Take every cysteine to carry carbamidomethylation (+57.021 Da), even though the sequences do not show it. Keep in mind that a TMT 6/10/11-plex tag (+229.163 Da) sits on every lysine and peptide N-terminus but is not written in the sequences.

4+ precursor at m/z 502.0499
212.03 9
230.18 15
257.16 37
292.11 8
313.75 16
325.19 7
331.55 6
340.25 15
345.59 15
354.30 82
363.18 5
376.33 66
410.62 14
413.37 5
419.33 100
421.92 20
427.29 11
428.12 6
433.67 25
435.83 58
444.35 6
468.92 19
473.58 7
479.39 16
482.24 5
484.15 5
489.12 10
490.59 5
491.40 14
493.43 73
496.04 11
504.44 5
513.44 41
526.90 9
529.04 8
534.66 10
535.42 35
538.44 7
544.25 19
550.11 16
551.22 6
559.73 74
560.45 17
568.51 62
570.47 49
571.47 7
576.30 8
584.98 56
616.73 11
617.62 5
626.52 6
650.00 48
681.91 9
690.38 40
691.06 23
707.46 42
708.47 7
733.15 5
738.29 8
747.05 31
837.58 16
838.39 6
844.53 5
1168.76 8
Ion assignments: y1 +K 376.33; y2 +H 513.44; y2^2+ 257.16; y3 +L 626.52; y3^2+ 313.75; y5 +PN 837.58; y5^2+ 419.33; y6^2+ +V 468.92; y7^2+ +A 504.44; y8^2+ +Q 568.51; y9^2+ +Y 650.00; y9^3+ 433.67; y10^3+ +H 479.39; b3 +LLN 570.47; b4 +H 707.46; b4^2+ 354.30; b5^2+ +Y 435.83; b7^2+ +QA 535.42; b8 +V 1168.76; b8^2+ 584.98; b10^2+ +PN 690.38; b11^2+ +L 747.05; b12^3+ +H 544.25; b3 M+1 571.47; b4 M+1 708.47; y5 M+1 838.39
Top hit: LLNHYQAVPNLHK 0.99
Chemical formula: C87[13C]8H151N23[15N]2O22 | Monoisotopic mass: 2004.1675 Da | Share of listed intensity explained: 65% | Bond coverage: 9 of 12 | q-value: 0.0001 | Protein match: Exostosin-like 2 (EXTL2, Q9UBQ6) | Organism: Homo sapiens

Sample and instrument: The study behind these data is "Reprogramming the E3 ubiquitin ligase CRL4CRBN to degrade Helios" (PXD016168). The sample was sourced from Homo sapiens. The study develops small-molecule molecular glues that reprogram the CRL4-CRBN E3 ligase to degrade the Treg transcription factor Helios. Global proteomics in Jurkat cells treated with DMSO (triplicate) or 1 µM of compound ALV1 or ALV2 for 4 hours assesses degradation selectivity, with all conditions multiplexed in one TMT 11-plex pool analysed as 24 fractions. Sample details: run type: fraction series; strain: Jurkat; material: cells; health: T-cell acute lymphoblastic leukemia cell line; time: 4 hours; tmt channels: vehicle (DMSO) x3, ALV1 1 µM, ALV2 1 µM; fraction: 11. Peptides were generated by digestion with trypsin. Setup: Orbitrap Fusion Lumos, CID. The fragment scans are low resolution (about ±0.5 m/z).